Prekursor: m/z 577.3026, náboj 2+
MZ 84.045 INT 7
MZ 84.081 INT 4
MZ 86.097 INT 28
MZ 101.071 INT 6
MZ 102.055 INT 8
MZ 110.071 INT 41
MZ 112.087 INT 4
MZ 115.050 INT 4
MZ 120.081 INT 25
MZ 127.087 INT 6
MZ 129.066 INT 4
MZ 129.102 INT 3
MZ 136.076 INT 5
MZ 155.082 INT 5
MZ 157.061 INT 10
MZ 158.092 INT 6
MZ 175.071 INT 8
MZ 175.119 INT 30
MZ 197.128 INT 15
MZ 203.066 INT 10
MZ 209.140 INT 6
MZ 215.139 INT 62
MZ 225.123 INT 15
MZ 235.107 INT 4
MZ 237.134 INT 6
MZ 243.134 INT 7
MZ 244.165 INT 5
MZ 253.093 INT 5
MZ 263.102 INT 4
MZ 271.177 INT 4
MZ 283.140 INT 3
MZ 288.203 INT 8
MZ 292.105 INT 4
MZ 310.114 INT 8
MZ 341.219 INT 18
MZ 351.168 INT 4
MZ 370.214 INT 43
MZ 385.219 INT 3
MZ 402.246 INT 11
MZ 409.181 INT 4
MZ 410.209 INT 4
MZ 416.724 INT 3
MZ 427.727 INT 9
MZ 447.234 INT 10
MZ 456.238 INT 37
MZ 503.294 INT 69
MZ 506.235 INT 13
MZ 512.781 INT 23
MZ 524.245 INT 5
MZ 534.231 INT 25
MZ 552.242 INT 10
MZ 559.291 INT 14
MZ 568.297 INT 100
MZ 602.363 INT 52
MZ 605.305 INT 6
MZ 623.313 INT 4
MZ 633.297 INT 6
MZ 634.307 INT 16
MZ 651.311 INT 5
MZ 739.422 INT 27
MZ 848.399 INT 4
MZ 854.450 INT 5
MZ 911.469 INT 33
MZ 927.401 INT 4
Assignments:
- y1, 175.119
- y2, 288.203
- y3, 402.246
- y4, 503.294
- y5, 602.363
- y6, 739.422
- y6^2+, 370.214
- y7, 854.450
- y7^2+, 427.727
- y8, 911.469
- y8^2+, 456.238
- y9^2+, 512.781
- b2, 243.134
- b5, 552.242
- b6, 651.311
- y1-NH3, 158.092
- y2-NH3, 271.177
- y3-NH3, 385.219
- y8-H2O^2+, 447.234
- b2-H2O, 225.123
- b5-H2O, 534.231
- b6-H2O, 633.297
- a1, 102.055
- a2, 215.139
- a5, 524.245
- a6, 623.313
- precursor-H2O^2+, 568.297
- internal HV-CO, 209.140
- internal HV, 237.134
- internal DH, 253.093
- internal GDH, 310.114
- internal GDHV, 409.181
- immonium E-H2O, 84.045
- immonium L/I, 86.097
- immonium H, 110.071
- immonium R-NH3, 112.087
Peptide: ELGDHVTNLR
Confidence: almost certain
Could also be: none found
Mods: none
Intensity explained: 77%
Backbone bonds with an ion: 9 of 9
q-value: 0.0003
Source protein: Ferritin heavy chain (Fth1, P09528)
Residues: 148-157
Neutral mass: 1152.591 Da

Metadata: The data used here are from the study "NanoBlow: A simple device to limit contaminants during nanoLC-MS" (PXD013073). Sample: Mus musculus. Recorded for this sample: material: brain tryptic digest; dose: 500 ng peptide injected. Protease for the digest: trypsin. Instrument: Q Exactive; fragmentation: HCD.